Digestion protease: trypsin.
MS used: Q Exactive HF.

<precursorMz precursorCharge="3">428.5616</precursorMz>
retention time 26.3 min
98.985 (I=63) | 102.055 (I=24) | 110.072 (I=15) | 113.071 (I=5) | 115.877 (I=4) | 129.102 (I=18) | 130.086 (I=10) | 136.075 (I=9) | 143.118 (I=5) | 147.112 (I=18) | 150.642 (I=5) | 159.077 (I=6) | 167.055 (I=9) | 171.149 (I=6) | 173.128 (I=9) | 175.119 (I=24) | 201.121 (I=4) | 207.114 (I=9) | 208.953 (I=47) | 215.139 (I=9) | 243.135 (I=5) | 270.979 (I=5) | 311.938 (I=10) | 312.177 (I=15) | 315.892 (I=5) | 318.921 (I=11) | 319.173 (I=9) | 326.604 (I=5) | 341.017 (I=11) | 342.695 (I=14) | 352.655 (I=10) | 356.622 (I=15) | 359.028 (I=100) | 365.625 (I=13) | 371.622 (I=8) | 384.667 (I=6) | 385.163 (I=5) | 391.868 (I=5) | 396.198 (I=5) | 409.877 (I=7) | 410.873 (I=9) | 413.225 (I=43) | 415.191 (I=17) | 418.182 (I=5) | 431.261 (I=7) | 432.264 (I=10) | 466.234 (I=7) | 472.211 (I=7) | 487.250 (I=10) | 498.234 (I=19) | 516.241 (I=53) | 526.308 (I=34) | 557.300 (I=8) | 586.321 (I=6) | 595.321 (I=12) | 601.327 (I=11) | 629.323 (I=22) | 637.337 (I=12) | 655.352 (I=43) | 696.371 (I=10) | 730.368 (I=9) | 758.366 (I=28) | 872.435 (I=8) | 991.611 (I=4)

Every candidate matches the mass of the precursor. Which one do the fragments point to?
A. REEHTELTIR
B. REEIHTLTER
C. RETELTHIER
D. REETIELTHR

REETIELTHR, option D. b and y ions matched to peaks: 2 for A, 2 for B, 5 for C and 10 for D.

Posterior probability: 0.99
Peak annotations:
* 516.241 = b4
* 655.352 = y5
* 413.225 = y3
* 526.308 = y4
* 758.366 = b6
* 102.055 = Imm-E
* 175.119 = y1
* 629.323 = b5
* 498.234 = b4-H2O
* 415.191 = b3
* 110.072 = Imm-H
* 312.177 = y2
* 637.337 = y5-H2O
* 601.327 = a5
* 319.173 = y5-H2O 2+
* 730.368 = a6
* 207.114 = y3 2+
* 396.198 = y3-NH3